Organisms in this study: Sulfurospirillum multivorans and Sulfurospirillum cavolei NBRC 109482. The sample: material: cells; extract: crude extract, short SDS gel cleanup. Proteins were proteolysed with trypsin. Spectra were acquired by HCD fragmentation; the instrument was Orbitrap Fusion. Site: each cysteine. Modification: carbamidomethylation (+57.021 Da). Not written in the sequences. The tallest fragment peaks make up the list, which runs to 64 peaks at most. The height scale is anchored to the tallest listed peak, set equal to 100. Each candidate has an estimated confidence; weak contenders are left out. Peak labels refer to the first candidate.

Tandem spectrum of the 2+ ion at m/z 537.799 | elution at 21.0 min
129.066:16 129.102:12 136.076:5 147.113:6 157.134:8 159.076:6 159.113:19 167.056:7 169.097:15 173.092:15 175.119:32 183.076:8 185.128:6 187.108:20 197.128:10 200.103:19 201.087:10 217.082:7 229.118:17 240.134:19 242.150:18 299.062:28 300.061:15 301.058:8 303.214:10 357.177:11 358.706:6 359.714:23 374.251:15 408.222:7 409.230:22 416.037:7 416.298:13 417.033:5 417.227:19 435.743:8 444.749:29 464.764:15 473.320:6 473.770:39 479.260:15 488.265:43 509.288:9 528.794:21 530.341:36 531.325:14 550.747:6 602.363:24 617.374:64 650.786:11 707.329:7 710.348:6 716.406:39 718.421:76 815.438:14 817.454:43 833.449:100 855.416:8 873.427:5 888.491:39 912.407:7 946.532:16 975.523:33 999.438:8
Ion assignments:
y1 +R 175.119
y2 +K 303.214
y3 +A 374.251
y4 +V 473.320
y5 +G 530.341
y6 +S 617.374
y7 +T 718.421
y7²⁺ 359.714
y8 +D 833.449
y8²⁺ 417.227
y9 +L 946.532
y9²⁺ 473.770
y10²⁺ +A 509.288
b2 +GA 129.066
b3 +L 242.150
b4 +D 357.177
y8-H2O 815.438
y8-H2O²⁺ 408.222
y9-H2O²⁺ 464.764
parent-H2O²⁺ 528.794
internal AL-CO 157.134
internal AL 185.128
internal DT 217.082
internal LD 229.118
Leading candidate: GALDTSGVAKR
Confidence in the match: 0.99
Modified residues: none; Chemical formula: C44H79N15O16; Explained intensity: 48%; Bonds covered: 10 of 10; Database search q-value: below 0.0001; Protein: Small ribosomal subunit protein uS12 (rpsL, A0AA86DX93); Residues: 100-110; Taxon: Sulfurospirillum multivorans; Measured neutral mass: 1073.583 Da; Residues whose order the peaks leave open: none